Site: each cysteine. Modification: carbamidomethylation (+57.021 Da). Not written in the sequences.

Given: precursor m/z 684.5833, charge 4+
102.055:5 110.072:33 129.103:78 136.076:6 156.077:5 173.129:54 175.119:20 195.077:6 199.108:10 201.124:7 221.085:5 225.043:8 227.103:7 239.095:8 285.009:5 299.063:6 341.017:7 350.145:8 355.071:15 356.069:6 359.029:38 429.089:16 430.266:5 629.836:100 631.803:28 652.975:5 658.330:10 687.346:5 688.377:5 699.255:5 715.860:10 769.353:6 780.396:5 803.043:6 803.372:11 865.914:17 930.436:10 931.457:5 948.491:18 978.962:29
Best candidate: SLKTPDHPEGNEGN(deam)GPRPYGGGAASLR
Confidence: 99%
Other possibilities: nothing close
Monoisotopic mass: 2734.3059 Da
Precursor mass error: -0.7 ppm
Intensity explained: 61%
Species: Homo sapiens
Measured neutral mass: 2734.304 Da
Stretches of unproven order: S1-L2, P5-H7, G10-E12, G15-R17, P18-Y19, G20-L26
Peak annotations:
- y1 +R, 175.119
- y8, 688.377
- y10 +PY, 948.491
- y13++ +GPR, 629.836
- y14++ +N(deam), 687.346
- y15++ +G, 715.860
- y18++ +GNE, 865.914
- y19++ +E, 930.436
- y20++ +P, 978.962
- y20+++, 652.975
- y23+++ +PDH, 769.353
- y24+++ +T, 803.043
- b2 +SL, 201.124
- b4 +KT, 430.266
- y10-NH3, 931.457
- a2, 173.129
- TP internal, 199.108
- PE internal, 227.103
- PDH internal, 350.145
- imm E, 102.055
- imm H, 110.072
- imm Y, 136.076
- y24+++ 13C, 803.372

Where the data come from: Species: Homo sapiens. The sample: material: peripheral blood mononuclear cells; treatment: inflammatory stimulation; extract: cytoplasmic protein fraction; method: Q Exactive, shotgun LC-MS/MS. Cleaved with trypsin. The experiment used HCD for fragmentation.